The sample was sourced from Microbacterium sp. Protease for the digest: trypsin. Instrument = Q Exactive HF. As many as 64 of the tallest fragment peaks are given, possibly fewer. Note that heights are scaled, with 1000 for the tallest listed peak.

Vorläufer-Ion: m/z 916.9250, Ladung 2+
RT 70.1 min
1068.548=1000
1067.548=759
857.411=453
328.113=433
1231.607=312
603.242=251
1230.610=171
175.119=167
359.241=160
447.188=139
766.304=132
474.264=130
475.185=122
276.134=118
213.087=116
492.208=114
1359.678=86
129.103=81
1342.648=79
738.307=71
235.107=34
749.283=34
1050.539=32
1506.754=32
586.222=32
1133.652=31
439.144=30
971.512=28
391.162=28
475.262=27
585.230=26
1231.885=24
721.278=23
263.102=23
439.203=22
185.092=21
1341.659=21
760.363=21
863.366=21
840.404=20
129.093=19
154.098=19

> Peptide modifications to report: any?
None.

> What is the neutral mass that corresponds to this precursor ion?
By the relation M = (m/z − 1.00728) × 2, M is 1831.835 Da.

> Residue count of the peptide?
16 residues.

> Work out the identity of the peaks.
175.119 y(1) +R; 359.241 y(3) +AI; 474.264 y(4) +D; 760.363 y(7) +GND; 857.411 y(8) +P; 1067.548 y(10) +PI; 1230.610 y(11) +Y; 213.087 b(2) +PD; 328.113 b(3) +D; 475.185 b(4) +F; 603.242 b(5) +Q; 766.304 b(6) +Y; 585.230 b(5)-H2O; 749.283 b(6)-NH3; 185.092 a(2); 447.188 a(4); 738.307 a(6); 235.107 DF-CO internal; 263.102 DF internal; 276.134 FQ internal; 391.162 DFQ internal; 1068.548 y(10) isotope

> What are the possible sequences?
PDDFQYPIPGNDDAIR
P(correct): 99%

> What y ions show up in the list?
y1, y3, y4, y7, y8, y10 and y11.